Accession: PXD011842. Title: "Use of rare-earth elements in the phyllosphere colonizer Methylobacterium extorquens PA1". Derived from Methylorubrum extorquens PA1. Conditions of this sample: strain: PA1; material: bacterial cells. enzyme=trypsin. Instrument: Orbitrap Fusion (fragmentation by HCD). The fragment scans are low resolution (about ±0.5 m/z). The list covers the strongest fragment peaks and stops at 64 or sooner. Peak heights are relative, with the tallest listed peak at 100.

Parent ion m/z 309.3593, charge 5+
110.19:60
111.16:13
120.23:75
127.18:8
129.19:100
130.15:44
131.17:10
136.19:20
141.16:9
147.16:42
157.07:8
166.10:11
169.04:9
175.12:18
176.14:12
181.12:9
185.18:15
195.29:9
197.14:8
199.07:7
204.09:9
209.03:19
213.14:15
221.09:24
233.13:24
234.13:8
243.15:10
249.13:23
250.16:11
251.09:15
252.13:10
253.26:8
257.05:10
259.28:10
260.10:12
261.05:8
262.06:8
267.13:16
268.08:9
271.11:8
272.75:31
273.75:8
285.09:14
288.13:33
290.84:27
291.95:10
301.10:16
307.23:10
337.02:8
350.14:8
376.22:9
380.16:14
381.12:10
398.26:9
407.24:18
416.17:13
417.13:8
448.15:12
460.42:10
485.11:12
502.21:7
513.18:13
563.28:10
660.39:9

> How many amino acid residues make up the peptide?
It has 13 residues.

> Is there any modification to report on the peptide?
None.

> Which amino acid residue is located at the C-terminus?
Lysine (K)

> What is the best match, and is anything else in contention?
AKGTEHPDYHFIK
Match confidence: fairly confident

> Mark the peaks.
y(1) at 147.16, y(2) at 260.10, y(3) at 407.24, y(4) 2+ at 272.75, y(7) 2+ at 460.42, b(3) at 257.05, b(3) 2+ or y(1)-H2O at 129.19, immonium H at 110.19, immonium F at 120.23, immonium Y at 136.19